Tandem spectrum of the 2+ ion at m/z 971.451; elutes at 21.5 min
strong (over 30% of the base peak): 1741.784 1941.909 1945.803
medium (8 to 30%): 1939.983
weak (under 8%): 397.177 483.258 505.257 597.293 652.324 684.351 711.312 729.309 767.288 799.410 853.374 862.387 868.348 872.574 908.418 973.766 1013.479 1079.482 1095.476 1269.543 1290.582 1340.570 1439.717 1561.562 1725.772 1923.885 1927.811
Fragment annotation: 505.257 is y5 | 652.324 is y6 +F | 1013.479 is y9 +PTY | 1741.784 is y17 | 597.293 is b6 | 1290.582 is b13 | 862.387 is y17-H2O++ | 1941.909 is p | 397.177 is internal PQGN
Peptide: SIPQGNSSGTPTYFPSSSK
Match confidence: 90%
Modifications: none
Molecular formula: C84H128N22O31
Calculated mass: 1940.9116 Da
Backbone bonds with an ion: 5 of 18
From protein: Band 7 domain-containing protein (PDIGIT_LOCUS1029, A0A9W4XDM8)
Residues: 55-73
Taxon: Periconia digitata
Residues the ladder does not order: S1-I2, P3-N6, S7-T10, P11-Y13, P15-K19

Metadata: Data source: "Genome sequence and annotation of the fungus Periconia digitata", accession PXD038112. Source species: Periconia digitata. The sample: strain: Y3 (CNCM I-4278); material: mycelium. Proteins were proteolysed with trypsin. Instrument | timsTOF Pro.